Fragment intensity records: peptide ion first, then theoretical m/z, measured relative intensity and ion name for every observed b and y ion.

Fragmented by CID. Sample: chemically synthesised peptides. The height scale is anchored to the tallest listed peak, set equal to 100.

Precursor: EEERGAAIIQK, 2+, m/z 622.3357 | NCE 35
259.092 Th, 3 "b2"
275.171 Th, 13 "y2"
301.132 Th, 1 "b5++"
372.170 Th, 2 "b7++"
388.135 Th, 22 "b3"
388.255 Th, 22 "y3"
428.712 Th, 20 "b8++"
428.772 Th, 20 "y8++"
485.254 Th, 6 "b9++"
493.293 Th, 74 "y9++"
501.340 Th, 8 "y4"
544.236 Th, 7 "b4"
549.283 Th, 4 "b10++"
557.814 Th, 31 "y10++"
572.377 Th, 6 "y5"
601.258 Th, 3 "b5"
643.414 Th, 2 "y6"
672.295 Th, 6 "b6"
700.435 Th, 8 "y7"
743.332 Th, 19 "b7"
856.416 Th, 91 "b8"
856.536 Th, 91 "y8"
969.500 Th, 100 "b9"
985.579 Th, 3 "y9"
1097.559 Th, 52 "b10"
1114.621 Th, 1 "y10"

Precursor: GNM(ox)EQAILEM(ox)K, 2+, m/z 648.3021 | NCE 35
294.148 Th, 16 "y2"
319.107 Th, 5 "b3"
325.183 Th, 1 "y5++"
423.191 Th, 36 "y3"
448.150 Th, 7 "b4"
489.252 Th, 1 "y8++"
536.275 Th, 100 "y4"
562.770 Th, 31 "y9++"
576.208 Th, 12 "b5"
619.791 Th, 3 "y10++"
720.396 Th, 25 "y6"
760.329 Th, 45 "b7"
848.455 Th, 17 "y7"
873.413 Th, 35 "b8"
977.497 Th, 17 "y8"
1002.456 Th, 15 "b9"
1124.533 Th, 2 "y9"
1149.491 Th, 8 "b10"

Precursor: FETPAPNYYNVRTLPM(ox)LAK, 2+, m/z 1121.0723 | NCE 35
331.234 Th, 1 "y3"
378.166 Th, 2 "b3"
475.219 Th, 3 "b4"
478.269 Th, 1 "y4"
546.256 Th, 6 "b5"
575.322 Th, 19 "y5"
643.309 Th, 3 "b6"
661.368 Th, 2 "y11++"
688.406 Th, 2 "y6"
742.900 Th, 5 "y12++"
757.352 Th, 4 "b7"
777.373 Th, 3 "b13++"
789.454 Th, 6 "y7"
799.922 Th, 5 "y13++"
848.448 Th, 38 "y14++"
882.441 Th, 7 "b15++"
883.967 Th, 9 "y15++"
920.415 Th, 4 "b8"
932.493 Th, 100 "y16++"
945.555 Th, 17 "y8"
955.959 Th, 10 "b16++"
983.017 Th, 88 "y17++"
1012.501 Th, 10 "b17++"
1044.623 Th, 8 "y9"
1048.020 Th, 31 "b18++"
1083.478 Th, 20 "b9"
1158.666 Th, 17 "y10"
1197.521 Th, 5 "b10"
1296.589 Th, 4 "b11"
1321.730 Th, 19 "y11"
1452.691 Th, 5 "b12"
1484.793 Th, 4 "y12"
1553.738 Th, 2 "b13"
1598.836 Th, 2 "y13"
1666.822 Th, 65 "b14"
1695.889 Th, 25 "y14"
1763.875 Th, 1 "b15"
1766.926 Th, 5 "y15"
1863.979 Th, 6 "y16"
1910.911 Th, 3 "b16"
1965.026 Th, 1 "y17"

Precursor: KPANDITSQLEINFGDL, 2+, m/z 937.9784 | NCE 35
297.192 Th, 1 "b3"
304.150 Th, 1 "y3"
411.235 Th, 1 "b4"
414.217 Th, 1 "b8++"
451.219 Th, 15 "y4"
526.262 Th, 3 "b5"
565.262 Th, 36 "y5"
599.309 Th, 3 "b11++"
639.346 Th, 19 "b6"
655.851 Th, 1 "b12++"
678.346 Th, 20 "y6"
712.873 Th, 13 "b13++"
740.394 Th, 20 "b7"
786.407 Th, 26 "b14++"
807.388 Th, 18 "y7"
814.918 Th, 9 "b15++"
827.426 Th, 12 "b8"
872.431 Th, 87 "b16++"
920.472 Th, 24 "y8"
955.484 Th, 19 "b9"
1048.531 Th, 6 "y9"
1068.568 Th, 40 "b10"
1135.563 Th, 9 "y10"
1197.611 Th, 48 "b11"
1236.611 Th, 11 "y11"
1310.695 Th, 100 "b12"
1349.695 Th, 2 "y12"
1424.738 Th, 26 "b13"
1464.722 Th, 1 "y13"
1571.806 Th, 1 "b14"
1578.765 Th, 1 "y14"
1628.828 Th, 1 "b15"
1649.802 Th, 1 "y15"
1743.855 Th, 1 "b16"
1746.854 Th, 1 "y16"

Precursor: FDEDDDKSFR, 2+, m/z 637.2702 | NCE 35
263.103 Th, 15 "b2"
322.187 Th, 6 "y2"
326.674 Th, 4 "y5++"
384.188 Th, 7 "y6++"
392.145 Th, 9 "b3"
409.219 Th, 23 "y3"
433.164 Th, 5 "b7++"
441.701 Th, 8 "y7++"
506.223 Th, 100 "y8++"
507.172 Th, 12 "b4"
537.314 Th, 38 "y4"
550.214 Th, 2 "b9++"
563.736 Th, 44 "y9++"
622.199 Th, 13 "b5"
652.341 Th, 20 "y5"
737.226 Th, 12 "b6"
767.368 Th, 20 "y6"
865.321 Th, 5 "b7"
882.395 Th, 29 "y7"
952.353 Th, 2 "b8"
1011.438 Th, 15 "y8"
1099.422 Th, 7 "b9"
1126.465 Th, 4 "y9"

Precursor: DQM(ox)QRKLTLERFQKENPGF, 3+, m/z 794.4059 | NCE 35
223.108 Th, 1 "y2"
244.093 Th, 1 "b2"
320.160 Th, 29 "y3"
338.148 Th, 1 "b5++"
346.174 Th, 1 "y6++"
391.128 Th, 1 "b3"
402.195 Th, 1 "b6++"
410.203 Th, 1 "y7++"
434.203 Th, 5 "y4"
458.737 Th, 1 "b7++"
509.261 Th, 2 "b8++"
519.187 Th, 1 "b4"
561.788 Th, 12 "y9++"
563.246 Th, 3 "y5"
565.803 Th, 1 "b9++"
626.309 Th, 2 "y10++"
630.324 Th, 4 "b10++"
675.288 Th, 3 "b5"
682.852 Th, 9 "y11++"
691.341 Th, 9 "y6"
708.375 Th, 8 "b11++"
781.909 Th, 2 "b12++"
803.383 Th, 3 "b6"
819.400 Th, 2 "y7"
845.938 Th, 16 "b13++"
853.965 Th, 3 "y14++"
909.986 Th, 17 "b14++"
916.467 Th, 2 "b7"
966.468 Th, 10 "y8"
974.507 Th, 24 "b15++"
996.045 Th, 2 "y16++"
1017.515 Th, 4 "b8"
1031.529 Th, 100 "b16++"
1069.562 Th, 2 "y17++"
1108.566 Th, 1 "b18++"
1122.569 Th, 1 "y9"
1130.599 Th, 1 "b9"
1133.592 Th, 1 "y18++"
1251.612 Th, 1 "y10"
1259.641 Th, 3 "b10"
1364.696 Th, 1 "y11"
1415.742 Th, 1 "b11"
1465.743 Th, 1 "y12"

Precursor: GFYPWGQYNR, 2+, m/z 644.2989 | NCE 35
205.097 Th, 1 "b2"
289.162 Th, 1 "y2"
319.156 Th, 1 "y5++"
368.160 Th, 16 "b3"
412.196 Th, 1 "y6++"
452.225 Th, 6 "y3"
460.722 Th, 100 "y7++"
465.213 Th, 2 "b4"
542.254 Th, 65 "y8++"
580.284 Th, 3 "y4"
615.788 Th, 1 "y9++"
637.305 Th, 10 "y5"
651.293 Th, 7 "b5"
708.314 Th, 2 "b6"
823.385 Th, 4 "y6"
836.373 Th, 3 "b7"
920.437 Th, 91 "y7"
999.436 Th, 2 "b8"
1083.501 Th, 3 "y8"
1113.479 Th, 1 "b9"

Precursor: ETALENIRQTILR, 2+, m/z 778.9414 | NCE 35
231.098 Th, 1 "b2"
288.203 Th, 3 "y2"
302.135 Th, 2 "b3"
393.751 Th, 1 "y6++"
401.287 Th, 4 "y3"
415.219 Th, 1 "b4"
450.293 Th, 3 "y7++"
464.248 Th, 1 "b8++"
502.335 Th, 8 "y4"
507.314 Th, 36 "y8++"
528.278 Th, 2 "b9++"
544.261 Th, 2 "b5"
571.836 Th, 3 "y9++"
578.801 Th, 3 "b10++"
628.378 Th, 5 "y10++"
630.393 Th, 19 "y5"
635.344 Th, 1 "b11++"
658.304 Th, 2 "b6"
663.896 Th, 8 "y11++"
714.420 Th, 100 "y12++"
786.494 Th, 1 "y6"
899.578 Th, 2 "y7"
927.489 Th, 7 "b8"
1013.621 Th, 2 "y8"
1055.548 Th, 4 "b9"
1142.664 Th, 1 "y9"
1156.596 Th, 5 "b10"
1255.748 Th, 1 "y10"
1269.680 Th, 9 "b11"
1326.785 Th, 1 "y11"
1382.764 Th, 30 "b12"
1427.833 Th, 1 "y12"

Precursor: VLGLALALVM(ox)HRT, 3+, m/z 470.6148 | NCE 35
207.116 Th, 1 "y3++"
213.160 Th, 11 "b2"
270.181 Th, 1 "b3"
276.167 Th, 1 "y2"
330.168 Th, 1 "y5++"
383.265 Th, 1 "b4"
386.710 Th, 1 "y6++"
413.226 Th, 1 "y3"
422.229 Th, 1 "y7++"
454.302 Th, 2 "b5"
478.771 Th, 1 "y8++"
514.289 Th, 8 "y9++"
560.261 Th, 1 "y4"
567.386 Th, 2 "b6"
567.839 Th, 2 "b11++"
570.832 Th, 3 "y10++"
599.342 Th, 100 "y11++"
638.424 Th, 1 "b7"
645.889 Th, 1 "b12++"
655.884 Th, 18 "y12++"
659.329 Th, 1 "y5"
751.508 Th, 1 "b8"
772.413 Th, 1 "y6"
843.451 Th, 1 "y7"
850.576 Th, 1 "b9"
956.535 Th, 1 "y8"
1027.572 Th, 1 "y9"

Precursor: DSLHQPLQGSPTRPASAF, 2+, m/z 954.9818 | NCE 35
324.155 Th, 1 "y3"
395.193 Th, 1 "y4"
453.209 Th, 12 "b4"
467.243 Th, 1 "y9++"
492.245 Th, 5 "y5"
532.262 Th, 1 "b10++"
559.783 Th, 1 "y11++"
581.268 Th, 30 "b5"
616.325 Th, 1 "y12++"
631.312 Th, 1 "b12++"
648.346 Th, 4 "y6"
678.321 Th, 1 "b6"
709.363 Th, 2 "b13++"
728.881 Th, 4 "y14++"
749.394 Th, 1 "y7"
757.889 Th, 1 "b14++"
791.405 Th, 4 "b7"
793.408 Th, 6 "b15++"
797.410 Th, 14 "y15++"
836.924 Th, 6 "b16++"
846.447 Th, 20 "y8"
853.952 Th, 6 "y16++"
872.442 Th, 11 "b17++"
897.468 Th, 20 "y17++"
919.463 Th, 13 "b8"
933.479 Th, 9 "y9"
976.485 Th, 4 "b9"
990.500 Th, 17 "y10"
1063.517 Th, 6 "b10"
1118.559 Th, 8 "y11"
1231.643 Th, 2 "y12"
1261.617 Th, 1 "b12"
1328.696 Th, 100 "y13"
1417.718 Th, 10 "b13"
1456.754 Th, 14 "y14"
1514.771 Th, 1 "b14"
1593.813 Th, 1 "y15"
1743.877 Th, 1 "b17"

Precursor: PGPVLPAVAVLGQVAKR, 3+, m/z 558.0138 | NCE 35
175.119 Th, 1 "y1"
237.163 Th, 1 "y4++"
252.134 Th, 1 "b3"
301.193 Th, 1 "y5++"
303.214 Th, 1 "y2"
329.703 Th, 1 "y6++"
351.203 Th, 7 "b4"
374.251 Th, 3 "y3"
386.245 Th, 4 "y7++"
464.287 Th, 13 "b5"
471.298 Th, 3 "y9++"
473.319 Th, 3 "y4"
520.832 Th, 3 "y10++"
561.340 Th, 1 "b6"
601.378 Th, 3 "y5"
604.877 Th, 52 "y12++"
632.377 Th, 2 "b7"
658.399 Th, 18 "y6"
661.419 Th, 64 "y13++"
710.954 Th, 23 "y14++"
731.445 Th, 3 "b8"
749.461 Th, 1 "b16++"
759.480 Th, 81 "y15++"
771.484 Th, 7 "y7"
787.991 Th, 100 "y16++"
802.482 Th, 6 "b9"
870.552 Th, 2 "y8"
901.551 Th, 5 "b10"
941.589 Th, 2 "y9"
1014.635 Th, 1 "b11"
1040.657 Th, 1 "y10"
1071.656 Th, 1 "b12"
1111.695 Th, 1 "y11"
1199.715 Th, 1 "b13"
1208.747 Th, 1 "y12"
1298.783 Th, 1 "b14"
1369.820 Th, 1 "b15"

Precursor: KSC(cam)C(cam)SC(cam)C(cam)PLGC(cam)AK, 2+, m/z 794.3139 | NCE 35
378.181 Th, 24 "y3"
392.133 Th, 2 "b6++"
435.202 Th, 50 "y4"
483.204 Th, 6 "y8++"
536.196 Th, 10 "b4"
548.286 Th, 11 "y5"
606.735 Th, 20 "y10++"
623.228 Th, 8 "b5"
645.339 Th, 100 "y6"
685.743 Th, 12 "b11++"
686.750 Th, 25 "y11++"
721.261 Th, 10 "b12++"
730.266 Th, 48 "y12++"
783.258 Th, 8 "b6"
805.370 Th, 30 "y7"
943.289 Th, 67 "b7"
965.400 Th, 25 "y8"
1040.342 Th, 5 "b8"
1052.432 Th, 46 "y9"
1153.426 Th, 37 "b9"
1210.447 Th, 33 "b10"
1212.463 Th, 32 "y10"
1370.478 Th, 25 "b11"
1372.494 Th, 13 "y11"
1441.515 Th, 33 "b12"
1459.526 Th, 51 "y12"

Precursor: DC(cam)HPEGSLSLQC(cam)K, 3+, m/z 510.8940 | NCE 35
147.113 Th, 3 "y1"
207.066 Th, 1 "b3++"
218.105 Th, 2 "y3++"
274.647 Th, 7 "y4++"
276.065 Th, 4 "b2"
307.143 Th, 6 "y2"
318.163 Th, 17 "y5++"
320.113 Th, 2 "b5++"
374.705 Th, 11 "y6++"
392.140 Th, 7 "b7++"
413.124 Th, 4 "b3"
418.221 Th, 12 "y7++"
435.202 Th, 44 "y3"
446.731 Th, 8 "y8++"
448.682 Th, 23 "b8++"
492.198 Th, 100 "b9++"
510.177 Th, 1 "b4"
511.253 Th, 1 "y9++"
548.286 Th, 31 "y4"
548.740 Th, 31 "b10++"
559.779 Th, 9 "y10++"
628.309 Th, 8 "y11++"
635.318 Th, 60 "y5"
639.219 Th, 8 "b5"
692.785 Th, 18 "b12++"
696.241 Th, 4 "b6"
708.324 Th, 3 "y12++"
748.402 Th, 4 "y6"
783.273 Th, 11 "b7"
835.434 Th, 2 "y7"
892.456 Th, 5 "y8"
896.357 Th, 10 "b8"
983.389 Th, 3 "b9"
1021.498 Th, 1 "y9"
1096.473 Th, 1 "b10"
1224.531 Th, 1 "b11"
1255.610 Th, 1 "y11"

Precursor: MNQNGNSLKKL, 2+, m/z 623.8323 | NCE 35
246.091 Th, 1 "b2"
260.197 Th, 5 "y2"
351.729 Th, 1 "y6++"
374.149 Th, 6 "b3"
380.240 Th, 2 "y7++"
388.292 Th, 1 "y3"
437.261 Th, 3 "y8++"
488.192 Th, 2 "b4"
494.237 Th, 8 "b9++"
501.291 Th, 6 "y9++"
501.376 Th, 6 "y4"
545.214 Th, 2 "b5"
558.285 Th, 100 "b10++"
558.312 Th, 100 "y10++"
588.408 Th, 10 "y5"
702.451 Th, 1 "y6"
746.289 Th, 3 "b7"
759.472 Th, 1 "y7"
859.373 Th, 2 "b8"
873.515 Th, 8 "y8"
987.468 Th, 6 "b9"
1001.574 Th, 3 "y9"
1115.563 Th, 3 "b10"
1115.617 Th, 3 "y10"